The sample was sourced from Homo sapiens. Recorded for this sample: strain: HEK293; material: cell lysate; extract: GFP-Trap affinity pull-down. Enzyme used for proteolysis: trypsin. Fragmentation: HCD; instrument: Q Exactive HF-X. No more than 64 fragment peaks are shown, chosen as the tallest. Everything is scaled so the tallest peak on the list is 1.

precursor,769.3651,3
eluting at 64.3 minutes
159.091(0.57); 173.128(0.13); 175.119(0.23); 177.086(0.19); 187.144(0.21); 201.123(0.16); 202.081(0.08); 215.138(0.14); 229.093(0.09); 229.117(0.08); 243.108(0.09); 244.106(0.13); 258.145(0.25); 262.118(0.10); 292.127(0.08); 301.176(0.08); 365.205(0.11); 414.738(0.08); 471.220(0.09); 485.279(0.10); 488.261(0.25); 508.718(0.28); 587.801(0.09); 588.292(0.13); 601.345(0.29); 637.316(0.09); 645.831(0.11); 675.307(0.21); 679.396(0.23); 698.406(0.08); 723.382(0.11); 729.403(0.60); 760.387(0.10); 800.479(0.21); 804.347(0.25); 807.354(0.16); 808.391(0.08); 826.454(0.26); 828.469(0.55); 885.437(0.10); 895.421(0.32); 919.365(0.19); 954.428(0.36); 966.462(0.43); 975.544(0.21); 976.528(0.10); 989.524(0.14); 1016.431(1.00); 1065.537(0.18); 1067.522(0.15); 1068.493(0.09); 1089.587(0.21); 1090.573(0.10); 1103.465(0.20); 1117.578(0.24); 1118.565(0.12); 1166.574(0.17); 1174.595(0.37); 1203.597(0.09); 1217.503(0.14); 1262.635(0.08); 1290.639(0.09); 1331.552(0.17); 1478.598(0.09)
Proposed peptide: RSPFLQVFNNSPDESSYYR (99%)
PTMs: none
Formula: C103H148N28O33
Theoretical neutral mass: 2305.0764 Da
Precursor mass error: -1.3 ppm
Cleavages seen: 12 of 18
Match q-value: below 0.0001
Source protein: Protein transport protein Sec23B (SEC23B, Q15437)
Position in protein: 588-606
Taxon: Homo sapiens
Observed mass: 2305.073 Da
Order taken from the database: R1-F4, S15-Y18
Peak labels:
159.091(0.57) <n/a>; 173.128(0.13) <n/a>; 175.119(0.23) <y1>; 177.086(0.19) <n/a>; 187.144(0.21) <n/a>; 201.123(0.16) <n/a>; 202.081(0.08) <internal NS>; 215.138(0.14) <n/a>; 229.093(0.09) <internal NN>; 229.117(0.08) <n/a>; 243.108(0.09) <n/a>; 244.106(0.13) <n/a>; 258.145(0.25) <n/a>; 262.118(0.10) <internal FN>; 292.127(0.08) <n/a>; 301.176(0.08) <b5++>; 365.205(0.11) <b6++>; 414.738(0.08) <b7++>; 471.220(0.09) <n/a>; 485.279(0.10) <n/a>; 488.261(0.25) <b4>; 508.718(0.28) <y8++>; 587.801(0.09) <n/a>; 588.292(0.13) <n/a>; 601.345(0.29) <b5>; 637.316(0.09) <b11-NH3++>; 645.831(0.11) <b11++>; 675.307(0.21) <y5>; 679.396(0.23) <n/a>; 698.406(0.08) <n/a>; 723.382(0.11) <n/a>; 729.403(0.60) <b6>; 760.387(0.10) <n/a>; 800.479(0.21) <a7>; 804.347(0.25) <y6>; 807.354(0.16) <n/a>; 808.391(0.08) <n/a>; 826.454(0.26) <n/a>; 828.469(0.55) <b7>; 885.437(0.10) <n/a>; 895.421(0.32) <n/a>; 919.365(0.19) <y7>; 954.428(0.36) <n/a>; 966.462(0.43) <n/a>; 975.544(0.21) <b8>; 976.528(0.10) <n/a>; 989.524(0.14) <n/a>; 1016.431(1.00) <y8>; 1065.537(0.18) <n/a>; 1067.522(0.15) <n/a>; 1068.493(0.09) <n/a>; 1089.587(0.21) <b9>; 1090.573(0.10) <n/a>; 1103.465(0.20) <y9>; 1117.578(0.24) <n/a>; 1118.565(0.12) <n/a>; 1166.574(0.17) <n/a>; 1174.595(0.37) <n/a>; 1203.597(0.09) <n/a>; 1217.503(0.14) <y10>; 1262.635(0.08) <n/a>; 1290.639(0.09) <n/a>; 1331.552(0.17) <y11>; 1478.598(0.09) <y12>